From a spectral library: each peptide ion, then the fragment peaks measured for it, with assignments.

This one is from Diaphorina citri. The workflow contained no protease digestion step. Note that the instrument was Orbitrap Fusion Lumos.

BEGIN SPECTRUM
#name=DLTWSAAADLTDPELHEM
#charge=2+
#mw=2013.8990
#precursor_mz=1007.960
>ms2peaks
m/z:110.071 | relInt:23 | ann:imm(H)
m/z:116.070 | relInt:14
m/z:120.081 | relInt:35
m/z:126.055 | relInt:43
m/z:129.102 | relInt:73
m/z:136.075 | relInt:23
m/z:138.055 | relInt:19
m/z:144.065 | relInt:21
m/z:159.092 | relInt:53 | ann:imm(W)
m/z:169.097 | relInt:14
m/z:183.149 | relInt:13
m/z:186.076 | relInt:26
m/z:201.123 | relInt:32 | ann:a2
m/z:204.087 | relInt:42
m/z:229.119 | relInt:23 | ann:b2
m/z:267.109 | relInt:14 | ann:HE internal
m/z:312.157 | relInt:20 | ann:b3-H2O
m/z:314.171 | relInt:15
m/z:326.171 | relInt:15
m/z:330.166 | relInt:23 | ann:b3
m/z:416.157 | relInt:39 | ann:y3
m/z:421.208 | relInt:26
m/z:498.233 | relInt:15 | ann:b4-H2O
m/z:501.242 | relInt:13
m/z:529.249 | relInt:18 | ann:y4
m/z:606.288 | relInt:21 | ann:PELHE internal
m/z:712.893 | relInt:15
m/z:713.396 | relInt:17
m/z:727.344 | relInt:12 | ann:b7-H2O
m/z:755.340 | relInt:100 | ann:y6
m/z:870.369 | relInt:14 | ann:y7
m/z:971.414 | relInt:25 | ann:y8
m/z:980.524 | relInt:17
m/z:1084.508 | relInt:20 | ann:y9
m/z:1199.526 | relInt:25 | ann:y10
m/z:1270.561 | relInt:26 | ann:y11
m/z:1271.580 | relInt:14
m/z:1341.597 | relInt:26 | ann:y12
m/z:1412.647 | relInt:17 | ann:y13
m/z:1499.656 | relInt:20 | ann:y14
END SPECTRUM
Reliability: 0.99

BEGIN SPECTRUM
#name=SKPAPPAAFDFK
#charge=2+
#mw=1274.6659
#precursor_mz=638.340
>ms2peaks
m/z:110.072 | relInt:4
m/z:120.081 | relInt:3 | ann:imm(F)
m/z:129.103 | relInt:84 | ann:y1-H2O
m/z:136.076 | relInt:3
m/z:141.103 | relInt:14 | ann:PA-CO internal
m/z:147.113 | relInt:5 | ann:y1
m/z:169.098 | relInt:21 | ann:PA internal
m/z:171.113 | relInt:3
m/z:198.124 | relInt:9 | ann:b2-H2O
m/z:199.108 | relInt:3 | ann:b2-NH3
m/z:216.135 | relInt:22 | ann:b2
m/z:266.150 | relInt:4 | ann:PAP internal
m/z:294.182 | relInt:29 | ann:y2
m/z:325.188 | relInt:10 | ann:b7++
m/z:331.129 | relInt:4
m/z:337.188 | relInt:3 | ann:APPA internal
m/z:367.198 | relInt:4 | ann:b4-NH3
m/z:384.226 | relInt:3 | ann:b4
m/z:398.205 | relInt:7 | ann:y7++
m/z:446.733 | relInt:100 | ann:y8++
m/z:484.261 | relInt:3
m/z:502.230 | relInt:4 | ann:PAAFD internal
m/z:505.279 | relInt:3 | ann:PAPPAA internal
m/z:530.778 | relInt:12 | ann:y10++
m/z:535.328 | relInt:3
m/z:556.278 | relInt:4 | ann:y4
m/z:599.284 | relInt:33 | ann:PPAAFD internal
m/z:627.315 | relInt:4 | ann:y5
m/z:652.348 | relInt:3
m/z:698.355 | relInt:4 | ann:y6
m/z:746.352 | relInt:3
m/z:764.365 | relInt:5
m/z:767.376 | relInt:6
m/z:795.406 | relInt:26 | ann:y7
m/z:874.451 | relInt:6 | ann:y8-H2O
m/z:892.459 | relInt:97 | ann:y8
m/z:963.496 | relInt:13 | ann:y9
m/z:982.499 | relInt:4 | ann:b10
m/z:1060.550 | relInt:48 | ann:y10
m/z:1237.554 | relInt:5
END SPECTRUM
Reliability: 0.99

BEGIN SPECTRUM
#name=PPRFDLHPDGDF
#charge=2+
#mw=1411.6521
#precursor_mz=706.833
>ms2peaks
m/z:110.071 | relInt:9 | ann:imm(H)
m/z:116.071 | relInt:3
m/z:120.081 | relInt:8 | ann:imm(F)
m/z:126.055 | relInt:3
m/z:129.102 | relInt:12
m/z:136.076 | relInt:5
m/z:166.086 | relInt:3 | ann:y1
m/z:185.092 | relInt:5 | ann:PD-CO internal
m/z:213.087 | relInt:14 | ann:PD internal
m/z:270.108 | relInt:9 | ann:PDG internal
m/z:288.083 | relInt:5 | ann:DGD internal
m/z:367.123 | relInt:5
m/z:385.134 | relInt:37 | ann:PDGD internal
m/z:403.144 | relInt:7
m/z:418.232 | relInt:14
m/z:432.229 | relInt:15 | ann:b7++
m/z:532.202 | relInt:8 | ann:y5-H2O
m/z:538.269 | relInt:18 | ann:b9++
m/z:550.214 | relInt:82 | ann:y5
m/z:566.780 | relInt:4 | ann:b10++
m/z:567.283 | relInt:4 | ann:b10++ isotope
m/z:613.309 | relInt:33 | ann:b5
m/z:615.295 | relInt:4
m/z:624.293 | relInt:28 | ann:b11++
m/z:633.298 | relInt:12
m/z:658.305 | relInt:5 | ann:y11++
m/z:684.334 | relInt:3
m/z:687.272 | relInt:4 | ann:y6
m/z:689.333 | relInt:3
m/z:697.825 | relInt:7 | ann:precursor-H2O++
m/z:698.317 | relInt:9 | ann:precursor-NH3++
m/z:726.393 | relInt:16 | ann:b6
m/z:766.403 | relInt:4 | ann:PRFDLH internal
m/z:800.359 | relInt:7 | ann:y7
m/z:819.457 | relInt:6
m/z:835.458 | relInt:21 | ann:a7
m/z:846.425 | relInt:7 | ann:b7-NH3
m/z:863.451 | relInt:100 | ann:b7
m/z:1102.658 | relInt:4
m/z:1315.601 | relInt:3 | ann:y11
END SPECTRUM
Reliability: 0.99